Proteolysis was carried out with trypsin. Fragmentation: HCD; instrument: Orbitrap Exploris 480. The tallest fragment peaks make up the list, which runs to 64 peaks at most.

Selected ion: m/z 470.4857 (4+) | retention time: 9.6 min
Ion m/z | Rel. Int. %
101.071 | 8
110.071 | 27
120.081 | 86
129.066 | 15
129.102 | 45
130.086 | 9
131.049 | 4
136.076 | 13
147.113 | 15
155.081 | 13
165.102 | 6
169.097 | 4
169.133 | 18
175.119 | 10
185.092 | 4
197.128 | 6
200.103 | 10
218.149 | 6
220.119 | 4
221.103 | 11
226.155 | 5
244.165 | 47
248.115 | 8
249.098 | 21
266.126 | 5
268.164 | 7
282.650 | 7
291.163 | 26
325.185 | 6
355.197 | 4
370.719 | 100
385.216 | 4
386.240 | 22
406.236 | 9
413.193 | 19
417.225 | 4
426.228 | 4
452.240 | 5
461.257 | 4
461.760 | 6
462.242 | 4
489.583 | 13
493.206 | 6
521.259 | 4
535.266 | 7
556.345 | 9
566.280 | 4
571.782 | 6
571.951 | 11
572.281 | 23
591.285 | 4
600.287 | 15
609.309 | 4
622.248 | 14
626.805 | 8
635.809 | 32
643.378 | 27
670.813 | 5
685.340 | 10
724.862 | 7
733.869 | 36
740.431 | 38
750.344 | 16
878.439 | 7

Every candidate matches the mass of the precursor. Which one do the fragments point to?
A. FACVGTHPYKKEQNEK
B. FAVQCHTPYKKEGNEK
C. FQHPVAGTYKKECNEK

Option C. Tally of matched b and y ions: 3 for A, 3 for B and 15 for C.

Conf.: 99%
Ion assignments: y1 147.11; y4 493.21; y5 622.25; y6 750.34; y7 878.44; y8 2+ 521.26; y9 2+ 571.78; y10 2+ 600.29; y11 2+ 635.81; y12 2+ 685.34; y13 2+ 733.87; y13 3+ 489.58; b3 413.19; b5 609.31; b14 3+ 535.27; y1-H2O 129.10; y1-NH3 130.09; y10-H2O 2+ 591.29; y11-H2O 2+ 626.81; y13-H2O 2+ 724.86; internal-PVA 268.16; internal-PVAG 325.19; internal-QHPV 462.24; imm Q 101.07; imm H 110.07; imm F 120.08; imm Y 136.08
Probable second peptide in the scan: GAAPSAVPAAK, charge 2, m/z 470.27; its peaks: b2 129.07; b3 200.10; y2 218.15; y4 386.24; y6 556.35; y7 643.38; y8 740.43